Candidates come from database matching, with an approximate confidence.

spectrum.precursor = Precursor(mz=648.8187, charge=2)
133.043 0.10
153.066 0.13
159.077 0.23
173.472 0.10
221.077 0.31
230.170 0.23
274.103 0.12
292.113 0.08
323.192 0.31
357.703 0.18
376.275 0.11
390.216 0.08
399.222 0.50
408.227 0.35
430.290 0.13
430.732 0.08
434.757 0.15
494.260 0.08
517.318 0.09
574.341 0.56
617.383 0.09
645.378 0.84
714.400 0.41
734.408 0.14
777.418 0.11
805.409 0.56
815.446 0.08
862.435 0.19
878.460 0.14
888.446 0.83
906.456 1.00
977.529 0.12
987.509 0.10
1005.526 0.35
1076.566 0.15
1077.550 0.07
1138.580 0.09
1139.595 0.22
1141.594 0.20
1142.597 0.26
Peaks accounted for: {"b7": 906.456, "b5": 645.378, "b7-H2O": 888.446, "b4": 574.341, "b6": 805.409, "b8": 1005.526, "y2": 221.077, "AS internal": 159.077, "cleaved tag": 230.170, "b9": 1076.566, "a7": 878.460, "b2": 430.290, "a8": 977.529, "y3-H2O": 274.103, "a6": 777.418, "b8-H2O": 987.509, "C(cam) immonium": 133.043, "b3": 517.318, "a5": 617.383, "y3": 292.113}
Assignment: [+229.1629]-TVSGAC[+57.0215]TVASD 0.99
PTMs: a TMT 6/10/11-plex tag on the N-terminus and carbamidomethylation on C6
Monoisotopic mass: 1295.6230 Da
Precursor error: -0.1 ppm
Bond coverage: 8 of 10
Observed mass: 1295.623 Da
Cleavage: one end was not made by the enzyme

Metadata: This one is from Chlamydomonas reinhardtii. Recorded for this sample: material: extracellular vesicles from culture medium. Proteins were proteolysed with trypsin. The measurements used Orbitrap Fusion as the mass spectrometer and HCD for fragmentation.